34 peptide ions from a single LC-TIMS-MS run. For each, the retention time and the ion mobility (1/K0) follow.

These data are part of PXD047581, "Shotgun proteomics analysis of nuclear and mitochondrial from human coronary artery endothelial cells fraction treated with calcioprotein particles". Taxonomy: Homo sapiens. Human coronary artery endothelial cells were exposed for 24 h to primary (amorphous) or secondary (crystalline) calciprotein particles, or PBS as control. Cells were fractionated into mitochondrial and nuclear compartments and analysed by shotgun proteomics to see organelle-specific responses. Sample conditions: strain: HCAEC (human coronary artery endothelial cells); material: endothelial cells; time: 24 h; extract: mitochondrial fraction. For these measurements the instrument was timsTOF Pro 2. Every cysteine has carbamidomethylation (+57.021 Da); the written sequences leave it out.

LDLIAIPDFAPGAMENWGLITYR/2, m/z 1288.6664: 53.7 min, 1/K0 1.330
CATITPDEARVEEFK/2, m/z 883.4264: 22.4 min, 1/K0 1.079
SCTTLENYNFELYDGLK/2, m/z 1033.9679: 41.6 min, 1/K0 1.184
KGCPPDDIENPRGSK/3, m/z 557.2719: 8.1 min, 1/K0 0.809
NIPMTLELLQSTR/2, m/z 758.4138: 43.3 min, 1/K0 1.013
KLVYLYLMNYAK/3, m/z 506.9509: 38.6 min, 1/K0 0.818
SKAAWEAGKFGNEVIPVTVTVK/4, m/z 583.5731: 34.2 min, 1/K0 0.859
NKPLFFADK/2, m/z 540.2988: 17.6 min, 1/K0 0.836
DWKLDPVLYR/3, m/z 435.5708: 35.6 min, 1/K0 0.776
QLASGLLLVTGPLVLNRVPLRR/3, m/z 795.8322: 46.8 min, 1/K0 1.024
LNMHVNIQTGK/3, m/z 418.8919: 16.5 min, 1/K0 0.743
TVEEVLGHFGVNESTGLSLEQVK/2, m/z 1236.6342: 42.9 min, 1/K0 1.348
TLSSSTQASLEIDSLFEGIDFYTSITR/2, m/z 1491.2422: 53.6 min, 1/K0 1.434
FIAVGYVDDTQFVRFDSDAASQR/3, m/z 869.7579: 42.8 min, 1/K0 1.115
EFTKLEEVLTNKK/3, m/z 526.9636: 24.1 min, 1/K0 0.820
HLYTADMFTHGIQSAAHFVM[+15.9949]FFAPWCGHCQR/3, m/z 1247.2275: 51.0 min, 1/K0 1.371
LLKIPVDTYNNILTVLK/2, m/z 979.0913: 48.4 min, 1/K0 1.196
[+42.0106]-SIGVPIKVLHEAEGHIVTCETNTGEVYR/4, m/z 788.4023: 43.1 min, 1/K0 1.025
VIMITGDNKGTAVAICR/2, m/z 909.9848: 24.9 min, 1/K0 1.140
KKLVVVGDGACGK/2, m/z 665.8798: 8.5 min, 1/K0 0.955
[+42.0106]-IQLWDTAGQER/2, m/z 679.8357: 40.8 min, 1/K0 0.977
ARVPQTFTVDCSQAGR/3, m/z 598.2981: 16.8 min, 1/K0 0.798
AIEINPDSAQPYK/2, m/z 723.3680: 22.4 min, 1/K0 0.974
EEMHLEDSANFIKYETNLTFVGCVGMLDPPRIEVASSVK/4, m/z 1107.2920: 50.0 min, 1/K0 1.261
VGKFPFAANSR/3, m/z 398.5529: 16.8 min, 1/K0 0.753
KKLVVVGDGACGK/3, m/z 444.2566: 8.5 min, 1/K0 0.749
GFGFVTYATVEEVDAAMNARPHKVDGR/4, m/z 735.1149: 42.1 min, 1/K0 0.962
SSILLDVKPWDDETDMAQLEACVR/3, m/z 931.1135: 47.0 min, 1/K0 1.007
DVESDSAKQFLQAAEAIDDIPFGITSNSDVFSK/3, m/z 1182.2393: 52.9 min, 1/K0 1.127
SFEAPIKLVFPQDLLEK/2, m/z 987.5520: 49.2 min, 1/K0 1.200
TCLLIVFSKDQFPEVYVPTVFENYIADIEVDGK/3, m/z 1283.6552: 53.8 min, 1/K0 1.206
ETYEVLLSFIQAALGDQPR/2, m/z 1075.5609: 54.5 min, 1/K0 1.361
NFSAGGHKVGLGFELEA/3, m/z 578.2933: 32.6 min, 1/K0 0.807
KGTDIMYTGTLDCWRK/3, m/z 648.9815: 25.4 min, 1/K0 0.916